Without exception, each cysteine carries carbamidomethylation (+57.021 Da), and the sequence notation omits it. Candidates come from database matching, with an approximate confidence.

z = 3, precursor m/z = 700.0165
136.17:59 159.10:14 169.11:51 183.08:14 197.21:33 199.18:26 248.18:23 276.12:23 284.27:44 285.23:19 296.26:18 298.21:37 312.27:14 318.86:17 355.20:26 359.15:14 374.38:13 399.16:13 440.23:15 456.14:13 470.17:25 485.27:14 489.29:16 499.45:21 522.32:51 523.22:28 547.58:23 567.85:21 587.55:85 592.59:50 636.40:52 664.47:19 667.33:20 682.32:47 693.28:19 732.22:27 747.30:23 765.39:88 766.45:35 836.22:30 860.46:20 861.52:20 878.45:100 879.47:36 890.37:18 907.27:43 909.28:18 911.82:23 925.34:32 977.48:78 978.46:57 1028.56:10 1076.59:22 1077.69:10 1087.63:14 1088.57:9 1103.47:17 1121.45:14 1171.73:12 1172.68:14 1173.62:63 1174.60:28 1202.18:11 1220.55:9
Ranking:
1. QFYQDDGAPVVIENPHLR - very high
PTMs: none; Calculated mass: 2097.0280 Da; Matched intensity: 56%; Protein: Alpha-mannosidase (man2a1, A0A0R4IVS5); Location: 754-771
Peak labels:
ion	m/z
y_4	522.32
y_5	636.40
y_5^2+	318.86
y_6	765.39
y_7	878.45
y_8	977.48
y_8^2+	489.29
y_9	1076.59
y_10	1173.62
y_10^2+	587.55
y_16^2+	911.82
b_2	276.12
b_4^2+	284.27
b_5	682.32
b_8	925.34
b_10	1121.45
b_11	1220.55
b_12^2+	667.33
y_7-H2O	860.46
b_10-H2O	1103.47
a_2	248.18
Imm-Y	136.17
y_7 isotope	879.47
y_8 isotope	978.46
y_9 isotope	1077.69
y_10 isotope	1174.60

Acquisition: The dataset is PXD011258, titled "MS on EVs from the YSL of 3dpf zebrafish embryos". Organism(s): Danio rerio. The study characterises extracellular vesicles (exosomes) in zebrafish using CD63-pHluorin as a marker. EVs from cultured zebrafish fibroblasts were profiled first. Then EVs from dissociated 3 dpf embryos expressing CD63-pHluorin in the yolk syncytial layer were enriched by GFP-trap and compared with a background pull-down from non-expressing control embryos. The enzyme used for digestion was trypsin. Spectra were acquired by HCD fragmentation; the instrument was LTQ Orbitrap. Expect fragment mass errors of up to 0.5 m/z.